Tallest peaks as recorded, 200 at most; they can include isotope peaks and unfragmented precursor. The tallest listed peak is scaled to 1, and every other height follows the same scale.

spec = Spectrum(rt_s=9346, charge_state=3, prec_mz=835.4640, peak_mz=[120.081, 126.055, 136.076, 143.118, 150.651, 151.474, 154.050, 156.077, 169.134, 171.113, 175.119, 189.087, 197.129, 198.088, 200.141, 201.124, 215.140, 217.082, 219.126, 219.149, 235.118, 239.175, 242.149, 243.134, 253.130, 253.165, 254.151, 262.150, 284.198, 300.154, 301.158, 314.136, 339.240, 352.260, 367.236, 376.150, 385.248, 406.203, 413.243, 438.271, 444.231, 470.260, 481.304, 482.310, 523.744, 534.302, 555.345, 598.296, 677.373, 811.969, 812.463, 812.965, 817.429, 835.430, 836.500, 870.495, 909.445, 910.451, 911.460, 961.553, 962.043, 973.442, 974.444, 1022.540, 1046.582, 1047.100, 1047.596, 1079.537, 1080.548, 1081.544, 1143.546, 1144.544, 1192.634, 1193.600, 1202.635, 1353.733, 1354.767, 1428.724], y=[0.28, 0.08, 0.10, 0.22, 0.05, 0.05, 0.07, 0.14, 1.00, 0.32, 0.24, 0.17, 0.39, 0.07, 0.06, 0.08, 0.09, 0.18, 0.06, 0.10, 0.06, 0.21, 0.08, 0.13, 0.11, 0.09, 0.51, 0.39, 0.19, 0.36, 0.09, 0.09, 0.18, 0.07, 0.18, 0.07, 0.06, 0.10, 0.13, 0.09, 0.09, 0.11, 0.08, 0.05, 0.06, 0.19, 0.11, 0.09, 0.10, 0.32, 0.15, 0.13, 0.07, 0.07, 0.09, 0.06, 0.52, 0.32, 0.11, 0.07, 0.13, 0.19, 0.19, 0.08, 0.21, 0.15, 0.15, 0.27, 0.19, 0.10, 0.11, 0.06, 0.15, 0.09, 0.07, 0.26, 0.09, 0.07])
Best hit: SEPVGLALDIRPPTQALNLLSGSR (90%)
Mods: none
Precursor mass error: -2.3 ppm
Explained intensity: 28%
From protein: Outer membrane protein assembly factor BamC (nlpB, B4EY77)
Species: Proteus mirabilis
Precursor neutral mass: 2503.370 Da
Marked peaks: y1 = 175.119, a2 = 189.087, b2 = 217.082, internal GLA = 242.149, internal PVG = 254.151, y2 = 262.150, internal ALD = 300.154, internal ALD M+1 = 301.158, b3 = 314.136, internal PVGL = 367.236, y4 = 406.203, internal PVGLA = 438.271, y13^2+ = 677.373, y15^2+ = 811.969, y18^2+ = 961.553, y20^2+ = 1046.582, y13 = 1353.733
Apparently also in the isolation window: IGLELGLPYDM[+15.9949]LYR/2 at m/z 834.94, with b2 = 171.113, b3 = 284.198, y4 = 598.296, y7 = 973.442, y9 = 1143.546

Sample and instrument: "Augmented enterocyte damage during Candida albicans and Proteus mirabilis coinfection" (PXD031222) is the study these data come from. Species in the dataset: Candida albicans and Proteus mirabilis HI4320. Recorded for this sample: strain: HI4320; medium: KBM cell culture medium; treatment: none (unconditioned medium); time: 5 h. Digestion of the proteins employed trypsin. Instrument: Q Exactive HF.